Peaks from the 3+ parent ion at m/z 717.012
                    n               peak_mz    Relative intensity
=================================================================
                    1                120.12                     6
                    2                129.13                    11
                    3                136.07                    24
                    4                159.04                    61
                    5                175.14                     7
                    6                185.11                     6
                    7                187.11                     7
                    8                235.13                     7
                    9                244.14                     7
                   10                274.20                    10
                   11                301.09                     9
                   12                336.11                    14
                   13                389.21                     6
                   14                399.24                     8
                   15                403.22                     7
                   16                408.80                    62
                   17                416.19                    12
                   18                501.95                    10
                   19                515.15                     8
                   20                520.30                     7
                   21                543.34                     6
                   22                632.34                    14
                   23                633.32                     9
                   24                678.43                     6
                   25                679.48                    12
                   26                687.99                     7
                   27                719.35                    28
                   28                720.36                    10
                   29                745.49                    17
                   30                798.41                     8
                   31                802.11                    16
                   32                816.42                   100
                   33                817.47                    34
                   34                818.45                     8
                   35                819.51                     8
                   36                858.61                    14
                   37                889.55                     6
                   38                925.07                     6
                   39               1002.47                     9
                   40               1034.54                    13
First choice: DGQDVYLKDIWPSNDEVR (99%)
Modified residues: none | Monoisotopic mass: 2148.0124 Da | Intensity explained: 73% | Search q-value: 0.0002 | Residues whose order the peaks leave open: D1-Q3, L7-D9, N14-D15
Peak labels: imm. Y (136.07), imm. W (159.04), y1 (175.14), y2 (274.20), b3 (301.09), y3 (403.22), y7++ (408.80), b4 (416.19), y8++ (501.95), b5 (515.15), y5 (632.34), b6 (678.43), y6 (719.35), y6 isotope (720.36), y7-H2O (798.41), y7 (816.42), y7 isotope (817.47), y14-H2O++ (858.61), y15++ (925.07), y8 (1002.47), b9 (1034.54)

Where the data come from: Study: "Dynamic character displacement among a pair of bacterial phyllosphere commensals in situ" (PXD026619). Species listed for the study: Rhizobium sp. Leaf68 and Sphingomonas sp. Leaf257. Cell pellets lysed in urea with sonication, reduced, alkylated, trypsin digested, C18 desalted; analysed by nanoUPLC on Orbitrap Fusion Tribrid, 3% ACN/0.1% FA resolubilization. enzyme=trypsin. The spectra come from Orbitrap Fusion, and fragmentation was by HCD. Low-resolution MS/MS; allow 0.5 m/z on fragment masses.